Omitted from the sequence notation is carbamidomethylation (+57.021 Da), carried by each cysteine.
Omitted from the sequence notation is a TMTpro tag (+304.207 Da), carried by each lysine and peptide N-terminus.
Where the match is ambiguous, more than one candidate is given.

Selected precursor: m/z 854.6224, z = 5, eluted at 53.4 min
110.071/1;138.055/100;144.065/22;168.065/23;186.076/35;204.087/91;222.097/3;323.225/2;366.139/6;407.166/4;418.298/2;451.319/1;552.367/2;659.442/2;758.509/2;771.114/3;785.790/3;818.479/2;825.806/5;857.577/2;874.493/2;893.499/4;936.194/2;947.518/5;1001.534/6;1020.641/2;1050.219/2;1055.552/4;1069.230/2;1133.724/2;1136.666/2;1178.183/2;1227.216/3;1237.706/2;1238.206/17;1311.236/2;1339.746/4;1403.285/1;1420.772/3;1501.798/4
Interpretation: not identified
Observed mass: 4268.076 Da

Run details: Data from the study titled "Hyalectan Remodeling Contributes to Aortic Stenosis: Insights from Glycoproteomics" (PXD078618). The origin of the sample is Homo sapiens. Sample details: material: aortic valve leaflet; extract: guanidine HCl extract, glycopeptide enriched (HILIC-Z); multiplexed groups: control valve, noncalcified and calcified regions of diseased valve, pooled reference. Enzyme: trypsin. The instrument in this experiment was Orbitrap Ascend; ions were fragmented by HCD.